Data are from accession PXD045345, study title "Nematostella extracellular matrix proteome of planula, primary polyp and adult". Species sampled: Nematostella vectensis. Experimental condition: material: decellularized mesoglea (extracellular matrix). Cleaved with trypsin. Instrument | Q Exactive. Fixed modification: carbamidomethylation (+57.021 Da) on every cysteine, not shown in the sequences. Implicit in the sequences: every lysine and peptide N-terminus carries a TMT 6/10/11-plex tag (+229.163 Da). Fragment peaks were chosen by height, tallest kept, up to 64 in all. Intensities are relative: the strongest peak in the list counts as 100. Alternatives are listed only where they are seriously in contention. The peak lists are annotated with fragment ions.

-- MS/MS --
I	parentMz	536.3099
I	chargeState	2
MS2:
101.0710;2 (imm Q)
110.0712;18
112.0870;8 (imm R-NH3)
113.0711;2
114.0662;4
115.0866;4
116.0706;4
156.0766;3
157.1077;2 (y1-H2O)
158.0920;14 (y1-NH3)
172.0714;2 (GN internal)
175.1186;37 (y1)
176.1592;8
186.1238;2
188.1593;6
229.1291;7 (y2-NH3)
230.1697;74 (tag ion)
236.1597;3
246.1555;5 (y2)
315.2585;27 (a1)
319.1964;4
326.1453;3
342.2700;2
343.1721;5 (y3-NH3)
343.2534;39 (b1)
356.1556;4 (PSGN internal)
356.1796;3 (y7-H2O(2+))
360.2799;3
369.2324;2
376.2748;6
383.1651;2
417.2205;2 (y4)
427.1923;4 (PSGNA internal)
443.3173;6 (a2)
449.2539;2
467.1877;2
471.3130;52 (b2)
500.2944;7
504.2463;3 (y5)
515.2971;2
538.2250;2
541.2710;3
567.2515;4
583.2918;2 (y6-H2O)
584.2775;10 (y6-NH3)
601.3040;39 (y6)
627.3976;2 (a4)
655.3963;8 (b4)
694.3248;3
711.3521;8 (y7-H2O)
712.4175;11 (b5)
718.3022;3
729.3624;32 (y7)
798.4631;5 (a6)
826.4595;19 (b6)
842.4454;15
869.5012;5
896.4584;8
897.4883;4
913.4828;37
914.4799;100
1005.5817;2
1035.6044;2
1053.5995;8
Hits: {"IQPSGNAR": "99%"}
Modified residues: only the fixed ones
Molecular formula: C42[13C]4H79N14[15N]O14
Explained intensity: 60%
Backbone bonds with an ion: 7 of 7
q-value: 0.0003
Order not shown by the fragments: none